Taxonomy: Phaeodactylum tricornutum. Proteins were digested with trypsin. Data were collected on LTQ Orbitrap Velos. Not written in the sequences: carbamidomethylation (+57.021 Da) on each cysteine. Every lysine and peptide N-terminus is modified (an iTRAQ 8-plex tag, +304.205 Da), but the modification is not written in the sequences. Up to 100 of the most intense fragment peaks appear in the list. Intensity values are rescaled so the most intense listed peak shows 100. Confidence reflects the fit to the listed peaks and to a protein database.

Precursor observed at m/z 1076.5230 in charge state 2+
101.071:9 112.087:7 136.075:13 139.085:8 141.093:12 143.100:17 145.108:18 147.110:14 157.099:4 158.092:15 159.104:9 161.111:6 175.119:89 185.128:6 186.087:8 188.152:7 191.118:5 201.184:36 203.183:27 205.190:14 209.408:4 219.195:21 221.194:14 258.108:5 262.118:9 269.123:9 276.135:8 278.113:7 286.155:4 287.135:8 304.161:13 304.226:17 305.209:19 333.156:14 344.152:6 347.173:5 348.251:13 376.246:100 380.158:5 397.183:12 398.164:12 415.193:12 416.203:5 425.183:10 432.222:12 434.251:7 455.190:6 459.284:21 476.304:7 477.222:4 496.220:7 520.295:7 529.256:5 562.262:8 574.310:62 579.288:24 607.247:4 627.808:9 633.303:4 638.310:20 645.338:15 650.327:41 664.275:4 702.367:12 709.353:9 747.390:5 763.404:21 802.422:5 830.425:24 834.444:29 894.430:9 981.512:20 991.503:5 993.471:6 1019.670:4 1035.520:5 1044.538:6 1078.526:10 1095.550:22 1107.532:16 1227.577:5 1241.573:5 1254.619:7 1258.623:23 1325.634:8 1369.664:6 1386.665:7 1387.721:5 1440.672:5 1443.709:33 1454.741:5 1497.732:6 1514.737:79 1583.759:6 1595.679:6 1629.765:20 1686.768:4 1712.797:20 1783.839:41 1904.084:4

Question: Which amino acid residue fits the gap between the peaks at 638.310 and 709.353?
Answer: That is a gap of 71.043, so it matches alanine (A) (residue mass 71.037).

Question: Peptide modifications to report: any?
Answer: The answer is yes: oxidation on M2.

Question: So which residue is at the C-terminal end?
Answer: R, arginine.

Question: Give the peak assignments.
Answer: immonium Q 101.071, immonium R-NH3 112.087, immonium Y 136.075, y1-NH3 158.092, y1 175.119, int. AI 185.128, int. GQ 186.087, int. QE 258.108, int. NF 262.118, int. FQ 276.135, int. YN 278.113, y2-H2O 286.155, y2-NH3 287.135, y2 304.161, int. NFA 333.156, int. AFQ 347.173, a1 348.251, b1 376.246, y3-NH3 415.193, int. YNF 425.183, y3 432.222, b2-CH4SO 459.284, int. YNFA 496.220, y4-NH3 562.262, b3-CH4SO 574.310, y4 579.288, y5-NH3 633.303, b3 638.310, y5 650.327, b5-CH4SO 702.367, b4 709.353, y6 763.404, b6-CH4SO 830.425, y7 834.444, b6 894.430, y8 981.512, y9-NH3 1078.526, y9 1095.550, b8-CH4SO 1107.532, y10 1258.623, b10-CH4SO 1325.634, y11-NH3 1369.664, y11 1386.665, y12 1443.709, y13-NH3 1497.732, y13 1514.737, y14 1629.765, y15-CH4SO 1712.797

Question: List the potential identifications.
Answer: AM(+15.99)DAGQYNFAIAFQER, confident

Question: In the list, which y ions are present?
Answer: y1, y2, y3, y4, y5, y6, y7, y8, y9, y10, y11, y12, y13 and y14.